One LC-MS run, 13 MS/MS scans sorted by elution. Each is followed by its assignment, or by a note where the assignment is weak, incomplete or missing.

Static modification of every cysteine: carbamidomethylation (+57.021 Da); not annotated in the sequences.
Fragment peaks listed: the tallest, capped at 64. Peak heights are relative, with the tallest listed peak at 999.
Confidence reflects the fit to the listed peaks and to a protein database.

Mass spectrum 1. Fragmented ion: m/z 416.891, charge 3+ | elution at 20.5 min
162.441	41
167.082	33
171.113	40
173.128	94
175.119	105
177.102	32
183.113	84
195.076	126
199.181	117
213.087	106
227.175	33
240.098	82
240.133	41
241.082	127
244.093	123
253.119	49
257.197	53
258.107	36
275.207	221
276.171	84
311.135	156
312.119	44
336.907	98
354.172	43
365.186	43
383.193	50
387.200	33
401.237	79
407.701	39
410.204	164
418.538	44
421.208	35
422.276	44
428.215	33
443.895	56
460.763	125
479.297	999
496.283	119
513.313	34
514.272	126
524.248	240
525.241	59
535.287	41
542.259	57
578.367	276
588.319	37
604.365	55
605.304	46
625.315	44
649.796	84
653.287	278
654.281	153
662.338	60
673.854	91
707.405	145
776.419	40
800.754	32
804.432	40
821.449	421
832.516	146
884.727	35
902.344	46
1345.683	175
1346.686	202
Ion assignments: 171.113 is internal-AV; 240.098 is b2-H2O; 241.082 is b2-NH3; 244.093 is internal-NE; 257.197 is y2-H2O; 258.107 is b2; 275.207 is y2; 276.171 is internal-FK; 311.135 is b3-H2O; 312.119 is b3-NH3; 410.204 is b4-H2O; 422.276 is y3; 428.215 is b4; 460.763 is y8²⁺; 479.297 is y4; 496.283 is y9²⁺; 524.248 is b5-H2O; 542.259 is b5; 578.367 is y5; 653.287 is b6-H2O; 654.281 is b6-NH3; 707.405 is y6; 804.432 is y7-NH3; 821.449 is y7
Leading candidate: QEAVNEVGFKK, fair, 75%
Neutral mass: 1247.651 Da

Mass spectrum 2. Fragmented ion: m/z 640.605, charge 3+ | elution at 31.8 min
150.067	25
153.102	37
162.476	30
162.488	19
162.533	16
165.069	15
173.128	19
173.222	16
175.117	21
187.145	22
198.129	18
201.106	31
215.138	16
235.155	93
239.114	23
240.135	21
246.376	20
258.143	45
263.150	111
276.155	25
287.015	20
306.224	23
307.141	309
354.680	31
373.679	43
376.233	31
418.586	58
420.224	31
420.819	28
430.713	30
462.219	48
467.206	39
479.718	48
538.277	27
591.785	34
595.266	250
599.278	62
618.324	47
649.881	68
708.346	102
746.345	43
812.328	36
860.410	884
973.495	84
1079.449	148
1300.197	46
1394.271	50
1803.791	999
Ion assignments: 201.106 is a2; 258.143 is y2-H2O; 276.155 is y2; 354.680 is b6²⁺; 373.679 is y6²⁺; 462.219 is y4; 467.206 is b4; 479.718 is y8²⁺; 595.266 is b5; 599.278 is y5; 708.346 is b6; 746.345 is y6
Leading candidate: PMTHQLSS[Phospho]PDFHGEEK, fair, 65%; alternatively PMTHQLS[Phospho]SPDFHGEEK, speculative, 35%
The fragments leave the site open.
Neutral mass: 1918.793 Da

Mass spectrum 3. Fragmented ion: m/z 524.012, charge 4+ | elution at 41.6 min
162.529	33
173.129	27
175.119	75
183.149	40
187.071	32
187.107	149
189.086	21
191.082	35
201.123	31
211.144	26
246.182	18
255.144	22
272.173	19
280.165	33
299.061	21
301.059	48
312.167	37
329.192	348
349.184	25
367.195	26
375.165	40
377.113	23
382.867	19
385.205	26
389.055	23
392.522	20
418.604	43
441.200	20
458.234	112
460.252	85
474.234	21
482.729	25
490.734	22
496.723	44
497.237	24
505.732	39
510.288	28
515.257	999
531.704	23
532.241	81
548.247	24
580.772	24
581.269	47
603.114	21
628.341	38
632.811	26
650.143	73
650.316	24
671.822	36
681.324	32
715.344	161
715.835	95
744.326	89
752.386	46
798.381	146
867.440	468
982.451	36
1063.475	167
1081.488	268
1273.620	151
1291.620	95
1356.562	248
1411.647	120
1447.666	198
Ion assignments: 173.129 is internal-IS-CO; 175.119 is y1; 183.149 is internal-PI-CO; 187.071 is internal-GE; 201.123 is internal-IS; 211.144 is internal-PI; 255.144 is y2-NH3; 272.173 is y2; 312.167 is y3-NH3; 329.192 is y3; 349.184 is y7-H2O²⁺; 385.205 is internal-PISS; 458.234 is y4; 496.723 is b9-H2O²⁺; 505.732 is b9²⁺; 515.257 is y5; 532.241 is b10-H2O²⁺; 580.772 is b11-H2O²⁺; 628.341 is y6; 681.324 is b13-NH3²⁺; 1063.475 is b10-H2O; 1081.488 is b10; 1273.620 is b12-H2O; 1291.620 is b12; 1447.666 is b14-H2O
Leading candidate: EN[Deamidated]GLKENSHAPISSLGEGPR, fair, 70%; alternatively ENGLKEN[Deamidated]SHAPISSLGEGPR, speculative, 10%
The fragments leave the site open.
Neutral mass: 2092.019 Da

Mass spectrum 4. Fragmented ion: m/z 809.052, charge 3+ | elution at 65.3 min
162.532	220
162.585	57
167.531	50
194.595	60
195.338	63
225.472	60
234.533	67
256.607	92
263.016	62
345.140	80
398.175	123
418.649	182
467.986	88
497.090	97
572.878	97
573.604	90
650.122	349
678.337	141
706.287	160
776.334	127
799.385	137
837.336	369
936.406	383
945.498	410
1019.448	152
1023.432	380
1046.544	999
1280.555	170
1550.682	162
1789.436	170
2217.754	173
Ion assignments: 345.140 is b6-NH3²⁺; 398.175 is b4-H3PO4; 706.287 is b6; 837.336 is b7; 936.406 is b8; 945.498 is y9; 1019.448 is b9-H2O; 1046.544 is y10; 1280.555 is b11; 1550.682 is b14-NH3
Leading candidate: RDGS[Phospho]PLMVTENVTSATTTHVTK, good, 90%
Backbone bonds with an ion: 6 of 21; Neutral mass: 2424.134 Da

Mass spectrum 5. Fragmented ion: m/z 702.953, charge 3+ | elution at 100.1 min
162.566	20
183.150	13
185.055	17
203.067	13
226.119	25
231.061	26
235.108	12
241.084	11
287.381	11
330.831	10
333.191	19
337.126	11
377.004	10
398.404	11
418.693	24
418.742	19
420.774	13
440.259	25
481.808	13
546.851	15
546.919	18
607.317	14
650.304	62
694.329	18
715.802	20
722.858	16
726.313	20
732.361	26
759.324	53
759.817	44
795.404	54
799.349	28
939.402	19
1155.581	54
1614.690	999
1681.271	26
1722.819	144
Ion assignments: 203.067 is a2; 231.061 is b2; 715.802 is y13²⁺; 726.313 is y6; 759.324 is y14²⁺; 799.349 is y15-NH3²⁺; 1614.690 is y15
Leading candidate: DDFDPSGGGFRDDD[Methyl]FMSGR, speculative, 20%; alternatively DDFDPSGGGFRDDDFMSGR[Methyl], speculative, 10%
The fragments leave the site open.
Neutral mass: 2105.837 Da

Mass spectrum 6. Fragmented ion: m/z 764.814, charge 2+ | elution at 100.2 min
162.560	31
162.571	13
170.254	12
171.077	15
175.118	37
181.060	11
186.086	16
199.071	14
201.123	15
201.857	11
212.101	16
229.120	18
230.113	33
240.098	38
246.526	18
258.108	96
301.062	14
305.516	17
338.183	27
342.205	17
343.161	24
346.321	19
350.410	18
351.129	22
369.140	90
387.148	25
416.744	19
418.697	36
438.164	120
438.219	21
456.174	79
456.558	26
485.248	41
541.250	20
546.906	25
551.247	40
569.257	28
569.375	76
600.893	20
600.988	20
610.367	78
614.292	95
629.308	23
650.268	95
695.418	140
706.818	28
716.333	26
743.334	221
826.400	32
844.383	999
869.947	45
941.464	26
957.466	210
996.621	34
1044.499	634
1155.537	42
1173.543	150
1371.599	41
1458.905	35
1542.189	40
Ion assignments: 175.118 is y1; 201.123 is internal-SI; 258.108 is b3-H3PO4; 338.183 is y2; 387.148 is b4-H3PO4; 485.248 is y3; 614.292 is y4; 743.334 is y5; 844.383 is y6; 957.466 is y7; 1044.499 is y8; 1155.537 is y9-H2O; 1173.543 is y9
Leading candidate: S[Phospho]STESITEEFYR, tentative, 55%; alternatively SS[Phospho]TESITEEFYR, tentative, 40%
The fragments leave the site open.
Neutral mass: 1527.613 Da

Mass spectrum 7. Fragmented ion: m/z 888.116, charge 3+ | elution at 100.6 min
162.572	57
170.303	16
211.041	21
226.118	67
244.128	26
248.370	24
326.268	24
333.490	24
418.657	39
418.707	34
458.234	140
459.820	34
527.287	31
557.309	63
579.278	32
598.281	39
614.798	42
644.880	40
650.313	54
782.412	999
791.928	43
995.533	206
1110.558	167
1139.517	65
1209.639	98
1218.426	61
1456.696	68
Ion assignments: nothing assigned
Leading candidate: unassigned
Neutral mass: 2661.326 Da

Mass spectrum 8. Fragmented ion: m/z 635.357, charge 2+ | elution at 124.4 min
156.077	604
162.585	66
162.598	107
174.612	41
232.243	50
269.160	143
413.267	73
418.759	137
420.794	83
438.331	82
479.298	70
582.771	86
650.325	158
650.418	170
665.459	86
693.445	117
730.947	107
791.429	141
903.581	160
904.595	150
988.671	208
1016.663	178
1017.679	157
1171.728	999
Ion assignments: 156.077 is y1; 269.160 is y2; 479.298 is y4; 693.445 is b6-H3PO4; 791.429 is b6; 903.581 is b8-H3PO4; 1016.663 is b9-H3PO4
Leading candidate: RLS[Phospho]LQLPILH, good, 90%
Backbone bonds with an ion: 3 of 9; Neutral mass: 1268.699 Da

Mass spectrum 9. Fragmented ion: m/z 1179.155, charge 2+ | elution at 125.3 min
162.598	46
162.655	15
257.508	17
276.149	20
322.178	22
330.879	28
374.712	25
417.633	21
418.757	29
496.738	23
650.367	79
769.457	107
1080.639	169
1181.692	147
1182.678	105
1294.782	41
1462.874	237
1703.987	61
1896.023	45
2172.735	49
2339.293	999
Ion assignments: nothing assigned
Leading candidate: no confident match
Neutral mass: 2356.295 Da

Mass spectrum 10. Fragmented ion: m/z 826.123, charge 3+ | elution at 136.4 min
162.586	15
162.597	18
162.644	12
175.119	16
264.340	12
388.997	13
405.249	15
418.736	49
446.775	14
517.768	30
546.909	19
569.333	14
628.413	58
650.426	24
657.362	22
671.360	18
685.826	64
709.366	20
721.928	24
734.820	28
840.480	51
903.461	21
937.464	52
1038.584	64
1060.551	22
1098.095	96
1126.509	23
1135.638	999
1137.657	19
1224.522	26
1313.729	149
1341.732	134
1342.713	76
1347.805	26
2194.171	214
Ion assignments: 175.119 is y1; 405.249 is internal-PLPP; 628.413 is y5; 721.928 is y13²⁺; 840.480 is y7; 937.464 is b9; 1038.584 is y9; 1098.095 is y20²⁺; 1135.638 is y10; 1313.729 is a13; 1341.732 is b13
Leading candidate: APLPPDNPLPPPLPPTPDQVIIR with a sodium ion in place of a proton (+21.982 Da); the site is not settled, tentative, 40%
Neutral mass: 2475.347 Da

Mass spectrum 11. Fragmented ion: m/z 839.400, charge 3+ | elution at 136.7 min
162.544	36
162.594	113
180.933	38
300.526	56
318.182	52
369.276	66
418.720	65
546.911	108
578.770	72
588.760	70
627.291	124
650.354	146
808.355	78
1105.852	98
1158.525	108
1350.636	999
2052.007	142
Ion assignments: nothing assigned
Leading candidate: no confident match
Neutral mass: 2515.178 Da

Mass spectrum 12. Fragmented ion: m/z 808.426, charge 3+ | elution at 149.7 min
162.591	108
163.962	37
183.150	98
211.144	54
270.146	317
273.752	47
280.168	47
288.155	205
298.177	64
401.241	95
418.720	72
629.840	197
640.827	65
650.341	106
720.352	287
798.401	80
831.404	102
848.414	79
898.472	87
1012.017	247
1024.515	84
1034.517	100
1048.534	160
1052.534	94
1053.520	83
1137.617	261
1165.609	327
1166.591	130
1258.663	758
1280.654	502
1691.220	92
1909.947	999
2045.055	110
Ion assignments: 183.150 is internal-IP-CO; 211.144 is internal-IP; 270.146 is b3-H2O; 280.168 is internal-SIP-H2O; 288.155 is b3; 298.177 is internal-SIP; 401.241 is b4; 629.840 is y12²⁺; 720.352 is y7; 848.414 is y8; 1012.017 is y19²⁺; 1034.517 is b10-H2O; 1048.534 is y10; 1052.534 is b10; 1137.617 is a11; 1165.609 is b11; 1258.663 is y12; 1909.947 is y18
Leading candidate: SSLLLDTVNSIPLSIQTDATQGK with a sodium ion in place of a proton (+21.982 Da); the site is not settled, tentative, 40%
Neutral mass: 2422.256 Da

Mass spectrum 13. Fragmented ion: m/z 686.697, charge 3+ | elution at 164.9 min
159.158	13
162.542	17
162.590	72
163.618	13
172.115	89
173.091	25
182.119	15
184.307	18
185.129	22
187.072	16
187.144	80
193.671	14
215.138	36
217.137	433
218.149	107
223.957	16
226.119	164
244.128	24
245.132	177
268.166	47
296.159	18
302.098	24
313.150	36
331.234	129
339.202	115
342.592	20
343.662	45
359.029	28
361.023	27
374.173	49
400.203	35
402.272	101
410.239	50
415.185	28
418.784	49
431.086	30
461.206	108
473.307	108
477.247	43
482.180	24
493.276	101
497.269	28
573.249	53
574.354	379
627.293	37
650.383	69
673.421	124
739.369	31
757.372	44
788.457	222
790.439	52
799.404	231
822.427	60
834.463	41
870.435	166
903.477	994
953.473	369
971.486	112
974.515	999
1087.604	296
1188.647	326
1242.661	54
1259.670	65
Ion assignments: 173.091 is internal-AT; 185.129 is internal-LA; 187.072 is internal-AD; 187.144 is internal-TL-CO; 215.138 is internal-TL; 217.137 is a2; 218.149 is y2; 226.119 is internal-PQ; 244.128 is internal-TAA; 245.132 is b2; 302.098 is internal-ADD; 313.150 is internal-SPQ; 331.234 is y3; 339.202 is internal-PQL; 374.173 is b3; 402.272 is y4; 410.239 is internal-PQLA; 415.185 is internal-LADD; 461.206 is b4; 473.307 is y5; 574.354 is y6; 673.421 is y7; 788.457 is y8; 790.439 is y16-H2O²⁺; 799.404 is b7; 870.435 is b8; 903.477 is y9; 953.473 is b9-H2O; 971.486 is b9; 974.515 is y10; 1087.604 is y11; 1188.647 is y12; 1242.661 is y13-NH3; 1259.670 is y13
Leading candidate: MLESPQLATLADDVTAALAK, firm, 99%
Backbone bonds with an ion: 15 of 19; Neutral mass: 2057.069 Da

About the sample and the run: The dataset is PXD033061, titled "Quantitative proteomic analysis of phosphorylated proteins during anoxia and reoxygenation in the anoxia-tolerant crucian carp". Biological source: Carassius carassius. Brain tissue lysed, acetone-precipitated, reduced, alkylated and trypsin-digested; phosphopeptides enriched on TiO2; nano-LC C18 50 cm, 180 min gradient; Q Exactive data-dependent top-10 HCD, label-free quantitation. The sample: material: brain; extract: phosphopeptides (TiO2 enrichment). Protease: trypsin. Source instrument: Q Exactive.